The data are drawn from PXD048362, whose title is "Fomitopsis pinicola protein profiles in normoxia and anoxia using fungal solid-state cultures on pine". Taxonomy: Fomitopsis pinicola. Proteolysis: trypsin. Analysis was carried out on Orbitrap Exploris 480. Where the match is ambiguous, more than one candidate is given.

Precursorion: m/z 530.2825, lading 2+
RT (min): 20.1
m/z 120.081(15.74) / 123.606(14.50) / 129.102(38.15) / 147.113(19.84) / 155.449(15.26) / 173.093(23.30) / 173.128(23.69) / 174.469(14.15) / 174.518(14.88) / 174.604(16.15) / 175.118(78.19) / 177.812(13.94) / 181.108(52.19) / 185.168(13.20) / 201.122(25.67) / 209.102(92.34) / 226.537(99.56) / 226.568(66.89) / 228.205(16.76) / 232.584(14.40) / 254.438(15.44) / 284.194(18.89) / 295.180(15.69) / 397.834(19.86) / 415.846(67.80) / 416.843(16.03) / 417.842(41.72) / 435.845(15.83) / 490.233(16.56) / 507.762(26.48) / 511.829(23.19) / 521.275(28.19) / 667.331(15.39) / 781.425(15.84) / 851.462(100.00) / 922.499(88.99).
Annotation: 175.118 [y1], 181.108 [a2], 209.102 [b2], 521.275 [precursor-H2O²⁺], 667.331 [y5], 851.462 [y7], 922.499 [y8]
Putative peptide: HAALYETVR [0.95]
PTMs: none
Molecular formula: C47H74N14O14
Monoisotopic mass: 1058.5509 Da
Error: -0.4 ppm
Cleavages seen: 4 of 8
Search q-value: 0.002
Protein: Uncharacterized protein (FOMPIDRAFT_130079, S8DZ55)
Position in protein: 578-586
Measured neutral mass: 1058.550 Da